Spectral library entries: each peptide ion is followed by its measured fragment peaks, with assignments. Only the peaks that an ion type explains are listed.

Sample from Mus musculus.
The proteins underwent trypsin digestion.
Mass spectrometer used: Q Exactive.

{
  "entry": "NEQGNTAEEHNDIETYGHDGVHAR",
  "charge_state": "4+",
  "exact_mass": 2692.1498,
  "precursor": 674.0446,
  "productMz": [216.098,226.082,244.092,255.109,273.120,372.154,383.216,396.198,424.712,506.245,539.304,556.768,612.290,617.270,654.332,677.833,735.343,774.678,791.392,848.414,852.378,860.897,925.417,989.934,1011.471,1025.453,1112.525,1132.994,1241.567],
  "int": [8,4,6,2,2,3,4,17,6,12,52,12,3,21,50,7,6,8,40,100,14,55,23,23,41,41,68,12,19],
  "label": ["a2","b2-H2O","b2","int(GNT-H2O)","int(GNT)","b3","y3","y7^2","y8^2","y9^2","y5","y10^2","y11-H2O^2","y16^3","y6","y12^2","y13^2","y21^3","y7","y8","y15-NH3^2","y15^2","y16^2","y17^2","y9","y18^2","y10","y20^2","y11"]
}
Posterior probability: 99%

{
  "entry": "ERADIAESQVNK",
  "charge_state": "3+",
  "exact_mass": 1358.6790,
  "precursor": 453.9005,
  "productMz": [102.055,129.102,147.113,216.098,244.129,261.156,279.155,315.167,360.225,472.215,567.287,575.316,585.299,656.336,686.340,704.351,775.391,785.376],
  "int": [2,12,2,5,4,12,2,2,8,100,3,26,66,41,12,18,4,17],
  "label": ["a1","y1-H2O","y1","int(SQ)","y2-NH3","y2","y5-H2O^2","int(SQV)","y3","b4","b5-H2O","y5","b5","b6","y6-H2O","y6","y7","b7"]
}
Posterior probability: 99%